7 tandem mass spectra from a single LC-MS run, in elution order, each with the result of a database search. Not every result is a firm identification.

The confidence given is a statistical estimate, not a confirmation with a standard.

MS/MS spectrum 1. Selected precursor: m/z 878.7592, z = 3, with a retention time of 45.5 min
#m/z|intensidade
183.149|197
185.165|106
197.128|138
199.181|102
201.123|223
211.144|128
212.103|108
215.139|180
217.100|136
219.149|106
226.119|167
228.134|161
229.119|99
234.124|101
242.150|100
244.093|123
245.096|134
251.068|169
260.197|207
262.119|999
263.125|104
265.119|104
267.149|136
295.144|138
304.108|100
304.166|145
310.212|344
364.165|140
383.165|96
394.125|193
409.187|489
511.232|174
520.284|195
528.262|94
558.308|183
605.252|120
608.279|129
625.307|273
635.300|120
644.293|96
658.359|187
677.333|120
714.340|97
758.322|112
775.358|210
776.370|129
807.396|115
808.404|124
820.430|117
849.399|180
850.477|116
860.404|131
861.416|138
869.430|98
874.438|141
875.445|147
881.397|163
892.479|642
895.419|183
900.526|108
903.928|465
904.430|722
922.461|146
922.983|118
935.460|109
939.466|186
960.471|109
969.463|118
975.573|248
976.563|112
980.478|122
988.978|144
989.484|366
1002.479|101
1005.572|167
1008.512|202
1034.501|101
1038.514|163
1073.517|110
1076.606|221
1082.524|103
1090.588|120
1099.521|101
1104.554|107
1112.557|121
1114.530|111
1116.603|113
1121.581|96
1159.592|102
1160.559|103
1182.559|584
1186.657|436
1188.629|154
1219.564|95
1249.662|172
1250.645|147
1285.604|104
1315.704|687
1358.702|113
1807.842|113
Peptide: FNFFVGLPNGNNKPFMTADMEIK selected as M+3
Assignment confidence: low
Also possible: FNFFVGLPN(deam)GNNKPFMTADMEIK selected as M+2 (low); FNFFVGLPNGN(deam)NKPFMTADMEIK selected as M+2 (very low); FNFFVGLPNGNN(deam)KPFMTADMEIK selected as M+2 (very low)
Ion assignments for the first candidate:
m/z 234.124: a2
m/z 260.197: y2
m/z 262.119: b2
m/z 304.166: int. FVG
m/z 383.165: int. PNGN
m/z 409.187: b3
m/z 520.284: y4
m/z 625.307: int. PNGNNK
m/z 635.300: y5
m/z 807.396: y7
m/z 808.404: b7-17
m/z 895.419: y16-17(2+)
m/z 903.928: y16(2+)
m/z 904.430: b16-17(2+)
m/z 960.471: y17(2+)
m/z 988.978: y18(2+)
m/z 989.484: y18(2+) iso1
m/z 1038.514: y19(2+)
m/z 1182.559: y10

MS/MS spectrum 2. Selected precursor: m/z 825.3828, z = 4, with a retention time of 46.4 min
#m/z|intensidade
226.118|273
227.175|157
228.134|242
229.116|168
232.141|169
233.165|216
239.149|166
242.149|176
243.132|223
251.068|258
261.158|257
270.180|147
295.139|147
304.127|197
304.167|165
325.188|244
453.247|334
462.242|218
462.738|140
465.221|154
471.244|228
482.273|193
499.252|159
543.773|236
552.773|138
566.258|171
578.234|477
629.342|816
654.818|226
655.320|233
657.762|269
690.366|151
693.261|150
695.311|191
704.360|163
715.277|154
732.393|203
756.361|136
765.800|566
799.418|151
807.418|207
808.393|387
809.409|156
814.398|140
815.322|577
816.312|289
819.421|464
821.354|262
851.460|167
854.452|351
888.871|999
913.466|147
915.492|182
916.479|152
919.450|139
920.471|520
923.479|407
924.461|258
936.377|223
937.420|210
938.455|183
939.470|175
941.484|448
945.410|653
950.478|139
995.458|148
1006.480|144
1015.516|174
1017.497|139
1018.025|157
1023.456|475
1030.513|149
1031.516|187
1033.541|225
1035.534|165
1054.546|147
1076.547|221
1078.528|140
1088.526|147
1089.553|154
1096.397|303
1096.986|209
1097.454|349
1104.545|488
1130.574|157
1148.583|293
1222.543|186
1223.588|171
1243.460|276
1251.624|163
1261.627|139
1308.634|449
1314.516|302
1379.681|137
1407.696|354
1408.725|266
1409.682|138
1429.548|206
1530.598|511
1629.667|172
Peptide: VRPEFPQSYFGVIFVTDAFC(cam)DKDGC(cam)EGR selected as M+2
Assignment confidence: very high
Also possible: nothing close
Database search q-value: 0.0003
Ion assignments:
m/z 226.118: int. PQ
m/z 232.141: y2
m/z 233.165: int. IF-28
m/z 239.149: b2-17
m/z 261.158: int. IF
m/z 270.180: int. GVI
m/z 304.167: int. FGV
m/z 462.242: b8-18(2+)
m/z 462.738: b8-17(2+)
m/z 471.244: b8(2+)
m/z 482.273: b4
m/z 543.773: b9-18(2+)
m/z 552.773: b9(2+)
m/z 578.234: y5
m/z 629.342: b5
m/z 654.818: b11(2+)
m/z 655.320: b11(2+) iso1
m/z 657.762: y11(2+)
m/z 693.261: y6
m/z 704.360: b12(2+)
m/z 715.277: y12(2+)
m/z 765.800: y13(2+)
m/z 815.322: y14(2+)
m/z 821.354: y7
m/z 854.452: b7
m/z 888.871: y15(2+)
m/z 923.479: b8-18
m/z 924.461: b8-17
m/z 936.377: y8
m/z 941.484: b8
m/z 945.410: y16(2+)
m/z 1023.456: y18(2+)
m/z 1076.547: a9
m/z 1096.397: y9
m/z 1096.986: y19(2+)
m/z 1104.545: b9
m/z 1251.624: b10
m/z 1308.634: b11
m/z 1314.516: y11
m/z 1407.696: b12
m/z 1429.548: y12
m/z 1530.598: y13
m/z 1629.667: y14

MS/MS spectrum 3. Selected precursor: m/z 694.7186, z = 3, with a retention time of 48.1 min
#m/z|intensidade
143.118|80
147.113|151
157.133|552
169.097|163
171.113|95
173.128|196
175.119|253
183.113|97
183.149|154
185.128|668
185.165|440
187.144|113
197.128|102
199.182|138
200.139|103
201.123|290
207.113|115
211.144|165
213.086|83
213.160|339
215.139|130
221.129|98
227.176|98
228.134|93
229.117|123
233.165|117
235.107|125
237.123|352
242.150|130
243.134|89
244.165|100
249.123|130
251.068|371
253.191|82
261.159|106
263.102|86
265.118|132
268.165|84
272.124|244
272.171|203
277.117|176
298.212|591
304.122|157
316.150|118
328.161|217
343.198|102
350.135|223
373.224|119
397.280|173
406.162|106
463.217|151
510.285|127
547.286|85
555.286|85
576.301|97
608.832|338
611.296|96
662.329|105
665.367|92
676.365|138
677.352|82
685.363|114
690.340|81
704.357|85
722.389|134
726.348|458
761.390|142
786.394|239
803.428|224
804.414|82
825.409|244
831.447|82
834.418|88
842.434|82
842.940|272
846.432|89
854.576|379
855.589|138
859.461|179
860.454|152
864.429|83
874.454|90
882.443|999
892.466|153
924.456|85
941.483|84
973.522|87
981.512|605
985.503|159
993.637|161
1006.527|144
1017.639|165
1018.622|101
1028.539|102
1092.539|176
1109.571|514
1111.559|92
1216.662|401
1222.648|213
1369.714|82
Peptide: ALLVLSDFLQVGVSEHTPR selected as M+1
Assignment confidence: very high
Also possible: nothing close
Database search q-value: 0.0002
Ion assignments:
m/z 157.133: a2
m/z 175.119: y1
m/z 185.128: b2
m/z 272.171: y2
m/z 298.212: b3
m/z 316.150: int. LSD
m/z 343.198: int. VGVS
m/z 350.135: int. SDF
m/z 373.224: y3
m/z 397.280: b4
m/z 463.217: int. LSDF
m/z 510.285: y4
m/z 555.286: y10(2+)
m/z 676.365: y12-18(2+)
m/z 685.363: y12(2+)
m/z 726.348: y6
m/z 786.394: y14(2+)
m/z 825.409: y7
m/z 834.418: y15-17(2+)
m/z 842.940: y15(2+)
m/z 864.429: y8-18
m/z 882.443: y8
m/z 892.466: y16(2+)
m/z 981.512: y9
m/z 1092.539: y10-17
m/z 1109.571: y10
m/z 1222.648: y11
m/z 1369.714: y12

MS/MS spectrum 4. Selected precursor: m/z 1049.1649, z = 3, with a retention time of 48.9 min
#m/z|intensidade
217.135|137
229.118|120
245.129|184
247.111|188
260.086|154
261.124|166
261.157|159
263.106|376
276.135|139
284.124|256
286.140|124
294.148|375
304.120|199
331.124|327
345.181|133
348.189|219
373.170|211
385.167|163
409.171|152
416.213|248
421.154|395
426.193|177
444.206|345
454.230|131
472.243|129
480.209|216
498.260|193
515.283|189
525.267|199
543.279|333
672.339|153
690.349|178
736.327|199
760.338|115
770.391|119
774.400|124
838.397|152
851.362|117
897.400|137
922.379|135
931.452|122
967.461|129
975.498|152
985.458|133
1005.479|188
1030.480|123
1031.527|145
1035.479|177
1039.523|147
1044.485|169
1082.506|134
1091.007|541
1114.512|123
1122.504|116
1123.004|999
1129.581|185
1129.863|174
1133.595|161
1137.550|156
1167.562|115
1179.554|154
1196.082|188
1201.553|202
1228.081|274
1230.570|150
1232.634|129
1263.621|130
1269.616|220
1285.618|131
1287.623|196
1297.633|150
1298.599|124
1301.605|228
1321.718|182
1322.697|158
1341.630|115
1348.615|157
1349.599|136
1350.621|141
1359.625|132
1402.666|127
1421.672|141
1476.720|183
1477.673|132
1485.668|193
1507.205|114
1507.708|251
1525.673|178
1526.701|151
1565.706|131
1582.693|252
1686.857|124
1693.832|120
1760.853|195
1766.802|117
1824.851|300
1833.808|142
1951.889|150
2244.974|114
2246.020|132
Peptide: ASGDLVFPIPYC(cam)PELHFSEFSSALADM(ox)K selected as M+1
Assignment confidence: very high
Also possible: nothing close
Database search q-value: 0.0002
Ion assignments:
m/z 260.086: int. SGD
m/z 286.140: int. GDL
m/z 294.148: y2
m/z 331.124: b4
m/z 373.170: int. SGDL
m/z 409.171: y3
m/z 416.213: a5
m/z 421.154: int. PYC(cam)
m/z 426.193: b5-18
m/z 444.206: b5
m/z 480.209: y4
m/z 515.283: a6
m/z 525.267: b6-18
m/z 543.279: b6
m/z 672.339: b7-18
m/z 690.349: b7
m/z 760.338: int. PYC(cam)PEL
m/z 774.400: y8-64
m/z 838.397: y8
m/z 967.461: y9-18
m/z 985.458: y9
m/z 1091.007: y19-64(2+)
m/z 1114.512: y10
m/z 1123.004: y19(2+)
m/z 1137.550: y11-64
m/z 1179.554: y20(2+)
m/z 1201.553: y11
m/z 1228.081: y21(2+)
m/z 1301.605: y22(2+)
m/z 1348.615: y12
m/z 1359.625: b25-18(2+)
m/z 1421.672: y13-64
m/z 1485.668: y13
m/z 1760.853: y16-64
m/z 1824.851: y16
m/z 2244.974: y19

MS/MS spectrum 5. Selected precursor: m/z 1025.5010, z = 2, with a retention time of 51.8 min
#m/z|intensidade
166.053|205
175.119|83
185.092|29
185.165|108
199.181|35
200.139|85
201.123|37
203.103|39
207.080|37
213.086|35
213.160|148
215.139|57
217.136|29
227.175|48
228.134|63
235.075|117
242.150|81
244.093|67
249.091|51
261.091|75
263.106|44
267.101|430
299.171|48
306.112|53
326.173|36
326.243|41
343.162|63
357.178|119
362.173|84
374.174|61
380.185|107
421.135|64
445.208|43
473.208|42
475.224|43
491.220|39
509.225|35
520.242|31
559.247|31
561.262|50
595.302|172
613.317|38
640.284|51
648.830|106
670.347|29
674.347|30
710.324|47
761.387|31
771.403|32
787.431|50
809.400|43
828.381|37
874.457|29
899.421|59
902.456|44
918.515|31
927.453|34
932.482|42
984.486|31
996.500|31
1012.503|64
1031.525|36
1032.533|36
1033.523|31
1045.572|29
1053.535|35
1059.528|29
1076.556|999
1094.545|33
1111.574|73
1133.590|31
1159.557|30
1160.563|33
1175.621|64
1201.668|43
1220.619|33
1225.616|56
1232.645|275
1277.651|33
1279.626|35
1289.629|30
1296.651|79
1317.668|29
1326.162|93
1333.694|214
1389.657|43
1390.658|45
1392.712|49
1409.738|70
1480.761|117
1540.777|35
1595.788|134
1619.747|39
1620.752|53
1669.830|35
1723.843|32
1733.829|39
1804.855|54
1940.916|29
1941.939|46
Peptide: ALKNNENDIVNAIMELTM(ox) selected as M+1
Assignment confidence: very high
Also possible: nothing close
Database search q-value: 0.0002
Ion assignments:
m/z 166.053: y1
m/z 203.103: y2-64
m/z 249.091: y2-18
m/z 267.101: y2
m/z 299.171: int. NAI
m/z 343.162: int. NDI
m/z 362.173: y3-18
m/z 374.174: int. IME
m/z 380.185: y3
m/z 445.208: int. AIME
m/z 475.224: int. MELT
m/z 491.220: y4-18
m/z 509.225: y4
m/z 613.317: b11(2+)
m/z 648.830: b12(2+)
m/z 670.347: b6
m/z 899.421: b8
m/z 1012.503: b9
m/z 1094.545: b10-17
m/z 1111.574: b10
m/z 1225.616: b11
m/z 1279.626: b12-17
m/z 1296.651: b12
m/z 1392.712: b13-17
m/z 1409.738: b13
m/z 1540.777: b14
m/z 1669.830: b15

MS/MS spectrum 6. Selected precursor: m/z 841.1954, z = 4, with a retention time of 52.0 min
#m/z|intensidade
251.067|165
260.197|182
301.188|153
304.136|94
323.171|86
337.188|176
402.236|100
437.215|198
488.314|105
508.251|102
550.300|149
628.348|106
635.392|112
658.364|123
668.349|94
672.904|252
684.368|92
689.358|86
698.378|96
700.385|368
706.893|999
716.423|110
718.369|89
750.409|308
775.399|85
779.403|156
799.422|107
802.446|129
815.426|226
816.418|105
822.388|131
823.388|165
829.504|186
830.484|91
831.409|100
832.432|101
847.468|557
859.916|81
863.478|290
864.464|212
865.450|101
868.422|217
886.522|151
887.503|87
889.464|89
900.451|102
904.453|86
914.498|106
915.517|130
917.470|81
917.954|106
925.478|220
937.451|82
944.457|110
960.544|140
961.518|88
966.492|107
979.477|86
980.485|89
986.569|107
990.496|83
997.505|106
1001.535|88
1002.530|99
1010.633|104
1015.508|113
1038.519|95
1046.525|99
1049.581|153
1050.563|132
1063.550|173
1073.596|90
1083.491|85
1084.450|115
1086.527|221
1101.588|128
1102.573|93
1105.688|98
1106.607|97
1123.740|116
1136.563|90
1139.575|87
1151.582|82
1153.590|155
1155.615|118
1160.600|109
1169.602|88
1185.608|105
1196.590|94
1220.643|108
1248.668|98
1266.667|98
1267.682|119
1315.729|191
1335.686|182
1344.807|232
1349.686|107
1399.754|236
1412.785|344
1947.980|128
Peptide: LRVPSYLGYGNEGVDDVIPPGANLLFDVELK selected as M+2
Assignment confidence: very high
Also possible: nothing close
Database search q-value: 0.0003
Ion assignments:
m/z 260.197: y2
m/z 323.171: int. PPGA
m/z 437.215: int. PPGAN
m/z 488.314: y4
m/z 550.300: int. PPGANL
m/z 658.364: y12(2+)
m/z 698.378: y13-17(2+)
m/z 706.893: y13(2+)
m/z 716.423: b6
m/z 750.409: y6
m/z 829.504: b7
m/z 859.916: b16-17(2+)
m/z 863.478: y7
m/z 868.422: b16(2+)
m/z 886.522: b8
m/z 917.954: b17(2+)
m/z 1049.581: b9
m/z 1073.596: y9-17
m/z 1106.607: b10
m/z 1220.643: b11
m/z 1315.729: y12
m/z 1349.686: b12
m/z 1412.785: y13
m/z 1947.980: b18

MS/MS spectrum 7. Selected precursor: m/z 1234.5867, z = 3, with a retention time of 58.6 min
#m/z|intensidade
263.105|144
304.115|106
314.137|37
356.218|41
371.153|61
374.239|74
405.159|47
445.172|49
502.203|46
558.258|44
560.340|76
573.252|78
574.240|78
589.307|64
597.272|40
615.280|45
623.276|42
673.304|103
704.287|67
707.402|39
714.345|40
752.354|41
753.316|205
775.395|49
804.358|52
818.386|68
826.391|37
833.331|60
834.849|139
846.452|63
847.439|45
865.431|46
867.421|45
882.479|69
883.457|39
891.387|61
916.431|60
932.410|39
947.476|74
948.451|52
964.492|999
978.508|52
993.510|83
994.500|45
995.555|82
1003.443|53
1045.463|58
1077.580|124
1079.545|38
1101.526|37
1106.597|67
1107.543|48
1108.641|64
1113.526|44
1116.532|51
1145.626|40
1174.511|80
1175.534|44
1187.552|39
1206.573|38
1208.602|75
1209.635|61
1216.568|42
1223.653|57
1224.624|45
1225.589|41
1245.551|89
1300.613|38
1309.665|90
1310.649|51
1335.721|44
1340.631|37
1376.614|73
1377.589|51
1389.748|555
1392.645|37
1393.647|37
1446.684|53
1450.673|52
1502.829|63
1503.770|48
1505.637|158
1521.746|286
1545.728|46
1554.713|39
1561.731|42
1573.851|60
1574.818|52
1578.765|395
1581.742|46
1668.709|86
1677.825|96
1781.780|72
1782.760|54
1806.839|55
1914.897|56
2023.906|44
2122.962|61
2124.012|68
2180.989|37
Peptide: SN(deam)EELVKDEEAMEYLLEVGPDTMIPC(cam)FSVNLK selected as M+1
Assignment confidence: high
Also possible: nothing close
Ion assignments:
m/z 304.115: a3
m/z 314.137: int. PDT
m/z 356.218: int. LLE
m/z 371.153: int. GPDT
m/z 374.239: y3
m/z 405.159: int. PC(cam)F
m/z 445.172: int. PDTM
m/z 558.258: int. PDTMI
m/z 560.340: y5
m/z 574.240: b5
m/z 623.276: b11(2+)
m/z 673.304: b6
m/z 707.402: y6
m/z 753.316: b13(2+)
m/z 834.849: b14(2+)
m/z 891.387: b15(2+)
m/z 916.431: b8
m/z 947.476: y8-17
m/z 964.492: y8
m/z 1003.443: b17-18(2+)
m/z 1045.463: b9
m/z 1077.580: y9
m/z 1174.511: b10
m/z 1187.552: b21-18(2+)
m/z 1208.602: y10
m/z 1245.551: b11
m/z 1309.665: y11
m/z 1450.673: y25(2+)
m/z 1505.637: b13
m/z 1521.746: y13
m/z 1561.731: y14-17
m/z 1578.765: y14
m/z 1668.709: b14
m/z 1677.825: y15
m/z 1781.780: b15
m/z 2023.906: b17
m/z 2122.962: b18

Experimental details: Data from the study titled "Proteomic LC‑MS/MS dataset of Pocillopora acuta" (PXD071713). The analysed material came from Pocillopora acuta. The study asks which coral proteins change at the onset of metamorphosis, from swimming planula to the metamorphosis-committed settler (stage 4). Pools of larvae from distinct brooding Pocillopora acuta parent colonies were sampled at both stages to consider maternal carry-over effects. Experimental condition: material: whole larvae (pool of 10); time: planula larva. Proteins were digested with trypsin. Instrument: Q Exactive HF; fragmentation: HCD.